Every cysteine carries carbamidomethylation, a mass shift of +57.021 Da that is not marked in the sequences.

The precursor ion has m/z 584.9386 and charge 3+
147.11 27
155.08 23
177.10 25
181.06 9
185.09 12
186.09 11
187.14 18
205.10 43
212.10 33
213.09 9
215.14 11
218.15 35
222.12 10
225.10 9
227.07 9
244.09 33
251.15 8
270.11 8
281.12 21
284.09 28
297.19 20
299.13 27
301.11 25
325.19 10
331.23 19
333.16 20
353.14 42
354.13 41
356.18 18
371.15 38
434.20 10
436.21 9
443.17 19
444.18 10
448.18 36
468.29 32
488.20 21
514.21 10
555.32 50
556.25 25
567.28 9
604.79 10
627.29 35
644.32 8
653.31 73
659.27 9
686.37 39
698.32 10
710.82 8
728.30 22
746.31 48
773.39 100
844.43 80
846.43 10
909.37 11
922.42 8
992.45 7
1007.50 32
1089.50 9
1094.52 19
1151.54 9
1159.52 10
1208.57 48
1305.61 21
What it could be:
1. FGQDPGGSYASMSHIAK (high, 99%)
Modifications: none
Chemical formula: C76H113N21O25S
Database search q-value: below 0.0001
Protein match: Putative pyruvate, phosphate dikinase regulatory protein (Bd1093, Q6MNY2)
Residues whose order the peaks leave open: F1-G2
Ion assignments:
147.11 27 y1+
155.08 23 PG internal
177.10 25 a2+
181.06 9 ?
185.09 12 DP-CO internal
186.09 11 GQ internal
187.14 18 ?
205.10 43 b2+
212.10 33 PGG internal
213.09 9 DP internal
215.14 11 ?
218.15 35 y2+
222.12 10 ?
225.10 9 SH internal
227.07 9 ?
244.09 33 QD internal
251.15 8 HI internal
270.11 8 DPG internal
281.12 21 ?
284.09 28 ?
297.19 20 ?
299.13 27 PGGS internal
301.11 25 GQD internal
325.19 10 ?
331.23 19 y3+
333.16 20 b3+
353.14 42 ?
354.13 41 ?
356.18 18 ?
371.15 38 ?
434.20 10 ?
436.21 9 ?
443.17 19 SMSH internal
444.18 10 ?
448.18 36 b4+
468.29 32 y4+
488.20 21 ?
514.21 10 ?
555.32 50 y5+
556.25 25 ?
567.28 9 y11-H2O++
604.79 10 y12++
627.29 35 ?
644.32 8 y13-H2O++
653.31 73 y13++
659.27 9 b7+
686.37 39 y6+
698.32 10 ?
710.82 8 y14++
728.30 22 b8-H2O+
746.31 48 b8+
773.39 100 y7+
844.43 80 y8+
846.43 10 ?
909.37 11 b9+
922.42 8 ?
992.45 7 ?
1007.50 32 y9+
1089.50 9 ?
1094.52 19 y10+
1151.54 9 y11+
1159.52 10 ?
1208.57 48 y12+
1305.61 21 y13+

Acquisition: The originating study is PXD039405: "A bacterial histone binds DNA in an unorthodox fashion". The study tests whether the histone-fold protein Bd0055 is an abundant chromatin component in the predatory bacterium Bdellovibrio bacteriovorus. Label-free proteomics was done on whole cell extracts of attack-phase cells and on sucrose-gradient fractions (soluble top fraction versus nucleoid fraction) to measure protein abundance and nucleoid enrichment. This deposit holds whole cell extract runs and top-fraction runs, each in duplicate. The sample: organism: Bdellovibrio bacteriovorus; material: cells; extract: whole cell extract; method: Q Exactive, HCD, 120 min gradient. The protein sample was treated with trypsin for digestion. These are HCD spectra.